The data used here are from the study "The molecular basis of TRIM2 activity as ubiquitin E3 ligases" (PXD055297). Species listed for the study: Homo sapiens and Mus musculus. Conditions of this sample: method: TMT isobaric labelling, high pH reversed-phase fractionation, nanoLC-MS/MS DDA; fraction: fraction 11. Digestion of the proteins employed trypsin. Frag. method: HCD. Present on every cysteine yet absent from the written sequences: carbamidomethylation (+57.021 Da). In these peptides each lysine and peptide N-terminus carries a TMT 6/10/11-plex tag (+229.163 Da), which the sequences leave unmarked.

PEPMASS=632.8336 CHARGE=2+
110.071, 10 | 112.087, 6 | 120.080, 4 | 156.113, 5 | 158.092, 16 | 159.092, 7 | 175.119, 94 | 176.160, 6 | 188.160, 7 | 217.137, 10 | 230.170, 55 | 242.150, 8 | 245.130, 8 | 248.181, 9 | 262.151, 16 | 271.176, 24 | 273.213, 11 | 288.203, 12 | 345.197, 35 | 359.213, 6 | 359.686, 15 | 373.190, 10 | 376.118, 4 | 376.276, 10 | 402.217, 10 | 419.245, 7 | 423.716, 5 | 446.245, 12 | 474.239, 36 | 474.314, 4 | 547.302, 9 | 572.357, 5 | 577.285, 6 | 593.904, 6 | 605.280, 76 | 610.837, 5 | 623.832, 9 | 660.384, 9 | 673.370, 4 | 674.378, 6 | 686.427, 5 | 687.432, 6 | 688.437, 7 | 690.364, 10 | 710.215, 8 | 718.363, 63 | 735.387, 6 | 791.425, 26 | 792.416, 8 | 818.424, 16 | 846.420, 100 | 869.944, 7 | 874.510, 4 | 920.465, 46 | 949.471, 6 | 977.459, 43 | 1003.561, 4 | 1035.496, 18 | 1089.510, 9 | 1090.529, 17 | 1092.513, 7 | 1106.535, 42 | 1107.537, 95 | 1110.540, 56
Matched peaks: 846.420 = b5, 175.119 = y1, 605.280 = b3, 718.363 = b4, 230.170 = whole tag, 920.465 = y7, 977.459 = b6, 474.239 = b2, 345.197 = b1, 791.425 = y6, 271.176 = y2-NH3, 158.092 = y1-NH3, 818.424 = a5, 288.203 = y2, 446.245 = a2, 402.217 = y3-NH3, 217.137 = internal-ML-CO, 373.190 = internal-MLQ, 690.364 = a4, 623.832 = prec-H2O++, 660.384 = y5, 547.302 = y4, 245.130 = internal-ML, 242.150 = internal-LQ, 419.245 = y3, 949.471 = a6, 577.285 = a3, 112.087 = imm(R-NH3)
Interpretation: DEMLQMIR
Confidence: confident, 99%
Mods: only the fixed ones
Mass error: +0.7 ppm
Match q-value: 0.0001
Neutral mass: 1263.653 Da